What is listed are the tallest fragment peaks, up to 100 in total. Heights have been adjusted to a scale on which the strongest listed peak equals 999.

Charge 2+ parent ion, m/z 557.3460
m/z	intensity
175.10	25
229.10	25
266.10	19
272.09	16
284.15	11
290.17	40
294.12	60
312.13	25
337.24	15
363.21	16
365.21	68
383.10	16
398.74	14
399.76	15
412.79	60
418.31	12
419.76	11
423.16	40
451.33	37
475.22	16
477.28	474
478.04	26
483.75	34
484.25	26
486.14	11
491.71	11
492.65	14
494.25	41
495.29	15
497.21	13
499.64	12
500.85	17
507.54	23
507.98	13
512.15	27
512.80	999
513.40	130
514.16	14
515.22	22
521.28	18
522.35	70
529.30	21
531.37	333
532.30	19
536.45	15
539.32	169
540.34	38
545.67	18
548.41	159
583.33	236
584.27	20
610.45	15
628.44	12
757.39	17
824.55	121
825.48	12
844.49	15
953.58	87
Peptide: (+304.21)-LLPPVEAA [confident]
Modified residues: a TMTpro tag on the N-terminus; Chemical formula: C46[13C]7H89N9[15N]2O14; Matched intensity: 30%; Bonds covered: 3 of 7; Source protein: DNA-binding protein in cluster with Type I restriction-modification system (KY5_2653c, A0A291Q7G7); Protein's organism: Streptomyces formicae; Order not fixed by the main ion series: L1-L2, P3-V5
Ion assignments: y_3 at 290.17 | y_6 at 583.33 | b_2 at 531.37 | b_5 at 824.55 | b_6 at 953.58 | b_2-H2O at 513.40 | precursor-H2O^2 at 548.41 | b_2 M+1 at 532.30 | y_6 M+1 at 584.27 | b_5 M+1 at 825.48

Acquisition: Sample origin: Streptomyces formicae. Experimental condition: material: whole-cell biomass; medium: SFM agar; time: 5 days growth. Peptides were produced with trypsin as the protease. The spectra come from Orbitrap Eclipse, and fragmentation was by CID. MS2 resolution: low (0.5 m/z tolerance).